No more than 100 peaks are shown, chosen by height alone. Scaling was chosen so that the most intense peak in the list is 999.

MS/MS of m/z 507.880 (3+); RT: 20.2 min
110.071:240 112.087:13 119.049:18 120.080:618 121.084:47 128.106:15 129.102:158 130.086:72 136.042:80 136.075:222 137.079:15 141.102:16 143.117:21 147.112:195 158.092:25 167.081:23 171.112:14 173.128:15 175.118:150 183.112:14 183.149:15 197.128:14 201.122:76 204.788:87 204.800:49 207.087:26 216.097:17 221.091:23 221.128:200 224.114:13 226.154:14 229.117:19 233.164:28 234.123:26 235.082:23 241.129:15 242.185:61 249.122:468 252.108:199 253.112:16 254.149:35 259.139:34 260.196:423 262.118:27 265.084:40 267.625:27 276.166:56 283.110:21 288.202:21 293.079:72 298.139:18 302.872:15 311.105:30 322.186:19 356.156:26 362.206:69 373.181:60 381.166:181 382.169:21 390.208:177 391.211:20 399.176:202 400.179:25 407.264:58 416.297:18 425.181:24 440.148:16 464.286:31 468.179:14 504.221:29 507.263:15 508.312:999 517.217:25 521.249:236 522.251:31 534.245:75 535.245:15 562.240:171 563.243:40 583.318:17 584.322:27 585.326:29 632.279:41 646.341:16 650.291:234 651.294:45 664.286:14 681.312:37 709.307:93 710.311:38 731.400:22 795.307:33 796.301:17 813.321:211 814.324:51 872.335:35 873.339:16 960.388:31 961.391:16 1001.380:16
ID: HNFYFM[Oxidation]EM[Oxidation]NTR
Confidence in the match: 99%
Theoretical neutral mass: 1520.6177 Da | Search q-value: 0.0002 | From protein: Methylcrotonoyl-CoA carboxylase subunit alpha, mitochondrial (Mccc1, Q99MR8) | Protein positions: 325-335 | Organism: Mus musculus | Observed mass: 1520.618 Da | Order taken from the database: H1-N2, M6-M8
Peak assignments: 110.071 = Imm-H | 112.087 = Imm-R-NH3 | 120.080 = Imm-F | 121.084 = Imm-F isotope | 136.075 = Imm-Y | 137.079 = Imm-Y isotope | 158.092 = y1-NH3 | 175.118 = y1 | 216.097 = internal NT | 224.114 = a2 | 234.123 = internal NF-CO | 235.082 = b2-NH3 | 252.108 = b2 | 253.112 = b2 isotope | 259.139 = y2-NH3 | 262.118 = internal NF | 276.166 = y2 | 373.181 = y3-NH3 | 381.166 = b3-H2O | 382.169 = b3-H2O isotope | 390.208 = y3 | 391.211 = y3 isotope | 399.176 = b3 | 400.179 = b3 isotope | 425.181 = internal NFY | 534.245 = a4 | 535.245 = a4 isotope | 562.240 = b4 | 563.243 = b4 isotope | 681.312 = a5 | 709.307 = b5 | 710.311 = b5 isotope | 795.307 = y6-H2O | 813.321 = y6 | 814.324 = y6 isotope | 960.388 = y7 | 961.391 = y7 isotope

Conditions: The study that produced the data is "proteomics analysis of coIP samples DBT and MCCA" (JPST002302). Organism of origin: Mus musculus. Experimental condition: genotype: wild type; treatment: anti-MCCA antibody pull-down. The digesting enzyme was trypsin. The instrument was Q Exactive, and the fragmentation method was HCD.